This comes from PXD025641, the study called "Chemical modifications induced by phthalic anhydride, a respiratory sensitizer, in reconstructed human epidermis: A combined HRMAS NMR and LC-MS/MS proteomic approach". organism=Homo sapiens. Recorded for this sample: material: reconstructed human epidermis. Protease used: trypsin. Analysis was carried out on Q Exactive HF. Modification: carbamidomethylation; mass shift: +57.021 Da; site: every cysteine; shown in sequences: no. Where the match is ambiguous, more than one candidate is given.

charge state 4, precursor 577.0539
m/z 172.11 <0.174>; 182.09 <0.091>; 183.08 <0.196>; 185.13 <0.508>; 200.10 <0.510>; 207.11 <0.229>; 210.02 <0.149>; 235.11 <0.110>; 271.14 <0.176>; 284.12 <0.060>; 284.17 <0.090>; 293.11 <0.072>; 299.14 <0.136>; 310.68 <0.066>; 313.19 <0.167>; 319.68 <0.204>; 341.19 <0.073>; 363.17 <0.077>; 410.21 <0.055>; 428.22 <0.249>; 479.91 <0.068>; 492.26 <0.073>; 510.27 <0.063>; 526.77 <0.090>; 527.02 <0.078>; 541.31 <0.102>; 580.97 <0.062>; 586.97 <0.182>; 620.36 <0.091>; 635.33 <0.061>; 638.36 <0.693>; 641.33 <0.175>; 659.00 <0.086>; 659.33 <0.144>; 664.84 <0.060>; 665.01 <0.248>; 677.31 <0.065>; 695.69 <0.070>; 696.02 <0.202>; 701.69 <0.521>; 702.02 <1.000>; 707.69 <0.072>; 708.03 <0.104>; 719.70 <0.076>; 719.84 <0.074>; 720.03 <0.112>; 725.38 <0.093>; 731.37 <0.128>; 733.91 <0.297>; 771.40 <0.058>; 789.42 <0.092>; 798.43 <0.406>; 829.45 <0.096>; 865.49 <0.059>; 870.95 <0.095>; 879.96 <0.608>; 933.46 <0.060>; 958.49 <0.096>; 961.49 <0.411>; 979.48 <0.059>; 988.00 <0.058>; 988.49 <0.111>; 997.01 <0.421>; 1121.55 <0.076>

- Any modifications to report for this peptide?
  No, none.

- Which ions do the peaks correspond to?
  [(284.17, "y2"), (341.19, "y3"), (428.22, "y4"), (541.31, "y5"), (638.36, "y6"), (319.68, "y6++"), (865.49, "y8"), (733.91, "y13++"), (798.43, "y14++"), (879.96, "y15++"), (586.97, "y15+++"), (961.49, "y16++"), (641.33, "y16+++"), (997.01, "y17++"), (665.01, "y17+++"), (707.69, "y18+++"), (731.37, "y19+++"), (185.13, "b2"), (313.19, "b3"), (410.21, "y4-H2O"), (310.68, "y6-H2O++"), (789.42, "y14-H2O++"), (870.95, "y15-H2O++"), (988.00, "y17-H2O++"), (988.49, "y17-NH3++"), (172.11, "int(AQ-CO)"), (200.10, "int(AQ)"), (207.11, "int(AY-CO)"), (235.11, "int(AY)"), (271.14, "int(AQA)"), (293.11, "int(YE)"), (363.17, "int(QAY)"), (492.26, "int(PISGH)"), (708.03, "y18+++ M+1")]

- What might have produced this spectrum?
  LAQAYYESTRKENLPISGHK (very strong)

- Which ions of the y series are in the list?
  y2, y3, y4, y5, y6, y8, y13, y14, y15, y16, y17, y18 and y19.

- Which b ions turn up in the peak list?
  b2 and b3.

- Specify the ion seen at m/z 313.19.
  The ion at m/z 313.19 is b3, corresponding to the first 3 residues (LAQ), charge 1+.